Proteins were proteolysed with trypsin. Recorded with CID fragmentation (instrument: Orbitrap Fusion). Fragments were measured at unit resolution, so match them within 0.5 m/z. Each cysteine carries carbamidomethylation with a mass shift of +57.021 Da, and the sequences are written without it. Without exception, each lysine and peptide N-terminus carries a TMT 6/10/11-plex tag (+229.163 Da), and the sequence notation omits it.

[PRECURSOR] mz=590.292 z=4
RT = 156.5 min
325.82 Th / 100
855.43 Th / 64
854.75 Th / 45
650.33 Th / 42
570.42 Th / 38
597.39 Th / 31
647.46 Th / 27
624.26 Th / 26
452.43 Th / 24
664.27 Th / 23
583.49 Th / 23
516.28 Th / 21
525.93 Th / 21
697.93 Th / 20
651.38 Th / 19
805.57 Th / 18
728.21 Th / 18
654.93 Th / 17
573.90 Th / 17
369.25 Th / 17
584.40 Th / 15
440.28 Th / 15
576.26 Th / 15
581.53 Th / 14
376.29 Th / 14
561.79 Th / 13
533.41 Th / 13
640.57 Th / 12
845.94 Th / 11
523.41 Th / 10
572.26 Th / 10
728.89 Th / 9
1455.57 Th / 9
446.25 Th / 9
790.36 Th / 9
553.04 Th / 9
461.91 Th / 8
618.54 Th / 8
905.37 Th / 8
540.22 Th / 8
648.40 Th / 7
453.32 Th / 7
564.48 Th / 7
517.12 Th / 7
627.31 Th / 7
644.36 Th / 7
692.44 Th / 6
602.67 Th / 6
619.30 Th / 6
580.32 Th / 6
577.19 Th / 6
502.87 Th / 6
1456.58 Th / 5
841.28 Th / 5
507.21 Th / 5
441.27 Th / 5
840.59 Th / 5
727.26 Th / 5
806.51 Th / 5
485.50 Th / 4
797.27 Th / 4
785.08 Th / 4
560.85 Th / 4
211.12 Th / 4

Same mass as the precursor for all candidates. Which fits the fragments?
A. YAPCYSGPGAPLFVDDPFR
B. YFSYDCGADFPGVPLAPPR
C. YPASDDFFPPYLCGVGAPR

(B)
Matched b and y ions by option: 2 for A, 18 for B and 3 for C.

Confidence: 0.99
Peak annotations: 325.82 (y6++), 369.25 (y3), 440.28 (y4), 441.27 (y4 M+1), 452.43 (y9++), 525.93 (y10++), 533.41 (b6++), 540.22 (b2), 561.79 (b7++), 583.49 (y11++), 597.39 (b8++), 627.31 (b3), 647.46 (y13++), 650.33 (y6), 651.38 (y6 M+1), 654.93 (b9++), 727.26 (y14++), 728.21 (b10++), 785.08 (y15++), 790.36 (b4), 805.57 (b12++), 845.94 (b13-H2O++), 854.75 (b13++), 905.37 (b5), 1455.57 (b10), 1456.58 (b10 M+1)